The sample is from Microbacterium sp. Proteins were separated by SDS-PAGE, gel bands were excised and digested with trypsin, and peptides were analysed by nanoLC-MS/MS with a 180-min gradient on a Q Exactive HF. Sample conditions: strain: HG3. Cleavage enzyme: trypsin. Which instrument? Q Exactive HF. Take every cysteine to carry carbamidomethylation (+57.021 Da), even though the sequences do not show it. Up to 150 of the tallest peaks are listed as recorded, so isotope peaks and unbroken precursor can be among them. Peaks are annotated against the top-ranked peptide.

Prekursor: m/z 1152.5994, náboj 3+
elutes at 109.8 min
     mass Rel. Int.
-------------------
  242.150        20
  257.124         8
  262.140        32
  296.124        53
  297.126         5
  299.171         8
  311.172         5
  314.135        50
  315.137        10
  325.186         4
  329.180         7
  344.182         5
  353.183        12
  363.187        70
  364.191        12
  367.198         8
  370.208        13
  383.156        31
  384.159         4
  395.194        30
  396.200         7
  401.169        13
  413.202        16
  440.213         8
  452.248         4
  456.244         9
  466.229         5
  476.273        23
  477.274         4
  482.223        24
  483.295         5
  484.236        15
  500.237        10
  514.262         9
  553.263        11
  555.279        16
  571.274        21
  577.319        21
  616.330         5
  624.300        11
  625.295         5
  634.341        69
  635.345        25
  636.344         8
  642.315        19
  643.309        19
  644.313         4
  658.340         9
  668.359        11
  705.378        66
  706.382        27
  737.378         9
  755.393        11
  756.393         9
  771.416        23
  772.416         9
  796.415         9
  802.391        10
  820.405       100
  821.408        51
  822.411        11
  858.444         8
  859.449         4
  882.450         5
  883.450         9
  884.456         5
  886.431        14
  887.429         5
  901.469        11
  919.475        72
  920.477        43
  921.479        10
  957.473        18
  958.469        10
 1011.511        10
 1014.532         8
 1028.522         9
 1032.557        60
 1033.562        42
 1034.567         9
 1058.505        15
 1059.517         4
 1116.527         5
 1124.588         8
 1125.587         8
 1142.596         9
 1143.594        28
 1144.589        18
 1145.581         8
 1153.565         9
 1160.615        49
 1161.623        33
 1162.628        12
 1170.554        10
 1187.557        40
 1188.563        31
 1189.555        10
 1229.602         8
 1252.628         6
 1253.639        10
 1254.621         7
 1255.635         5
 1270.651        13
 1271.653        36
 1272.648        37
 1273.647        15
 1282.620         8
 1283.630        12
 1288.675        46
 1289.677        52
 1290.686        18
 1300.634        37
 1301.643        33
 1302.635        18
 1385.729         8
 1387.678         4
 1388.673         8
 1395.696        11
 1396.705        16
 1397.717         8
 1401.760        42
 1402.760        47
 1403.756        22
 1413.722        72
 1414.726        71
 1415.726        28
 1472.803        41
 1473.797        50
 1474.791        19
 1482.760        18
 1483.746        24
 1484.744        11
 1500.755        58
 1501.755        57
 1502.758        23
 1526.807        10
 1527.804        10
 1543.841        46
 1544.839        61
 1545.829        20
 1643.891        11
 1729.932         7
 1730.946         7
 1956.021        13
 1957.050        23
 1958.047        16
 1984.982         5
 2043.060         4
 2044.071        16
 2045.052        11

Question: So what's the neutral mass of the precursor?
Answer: It is 3454.776 Da, since (m/z − 1.00728) × 3 gives that value.

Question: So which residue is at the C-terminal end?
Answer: Residue: lysine (K).

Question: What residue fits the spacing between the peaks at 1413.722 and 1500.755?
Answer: Peak-to-peak difference 87.033; matches serine (S), residue mass 87.032.

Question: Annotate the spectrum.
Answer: 820.405 -> y8; 919.475 -> y9; 1413.722 -> b13; 1414.726 -> b13 13C; 363.187 -> y3; 634.341 -> y6; 705.378 -> y7; 1544.839 -> y15 13C; 1032.557 -> y10; 1500.755 -> b14; 1501.755 -> b14 13C; 296.124 -> int SPE-H2O; 1289.677 -> y12 13C; 821.408 -> y8 13C; 314.135 -> int SPE; 1473.797 -> y14 13C; 1160.615 -> y11; 1402.760 -> y13 13C; 1543.841 -> y15; 1288.675 -> y12; 920.477 -> y9 13C; 1401.760 -> y13; 1033.562 -> y10 13C; 1472.803 -> y14; 1187.557 -> b11; 1300.634 -> b12; 1272.648 -> a12; 1271.653 -> y12-NH3; 1161.623 -> y11 13C; 1301.643 -> b12 13C; 262.140 -> y2; 1188.563 -> b11 13C; 1143.594 -> y11-NH3; 1415.726 -> b13 13C2; 706.382 -> y7 13C; 635.345 -> y6 13C; 1502.758 -> b14 13C2; 476.273 -> y4; 1403.756 -> y13 13C2; 577.319 -> y5; 242.150 -> int LQ; 1545.829 -> y15 13C2; 642.315 -> b12-NH3++; 643.309 -> b6; 1474.791 -> y14 13C2; 1302.635 -> b12 13C2; 957.473 -> b9; 1290.686 -> y12 13C2; 1144.589 -> y11-NH3 13C; 555.279 -> int PESVAA; 413.202 -> int PESV; 1396.705 -> b13-NH3; 1058.505 -> b10; 1273.647 -> a12 13C; 886.431 -> b8; 370.208 -> int LQQ; 1956.021 -> y19; 401.169 -> int SPES; 364.191 -> y3 13C; 1283.630 -> b12-H2O 13C; 1162.628 -> y11 13C2; 901.469 -> y9-H2O; 822.411 -> y8 13C2; 315.137 -> int SPE 13C; 921.479 -> y9 13C2; 1527.804 -> y15-NH3 13C; 802.391 -> y8-H2O; 958.469 -> b9 13C; 1526.807 -> y15-NH3; 514.262 -> b5; 1034.567 -> y10 13C2; 1142.596 -> y11-H2O; 456.244 -> int QLVD; 1385.729 -> a13; 1397.717 -> b13-NH3 13C; 257.124 -> int QQ; 299.171 -> b3; 1282.620 -> b12-H2O; 636.344 -> y6 13C2; 1729.932 -> y17; 1730.946 -> y17 13C; 329.180 -> int SVAA; 616.330 -> y6-H2O; 887.429 -> b8 13C; 483.295 -> int LQQL; 297.126 -> int SPE-H2O 13C; 344.182 -> int TEL; 625.295 -> b6-H2O; 477.274 -> y4 13C; 644.313 -> b6 13C; 2043.060 -> y20; 1059.517 -> b10 13C

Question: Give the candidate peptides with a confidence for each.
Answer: IANSQEKDATELISPESVAALQQLVDAGTLTDK
P(correct): 99%

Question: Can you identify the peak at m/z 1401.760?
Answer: That's y13 at m/z 1401.760, in other words the last 13 residues (LQQLVDAGTLTDK), charge 1+.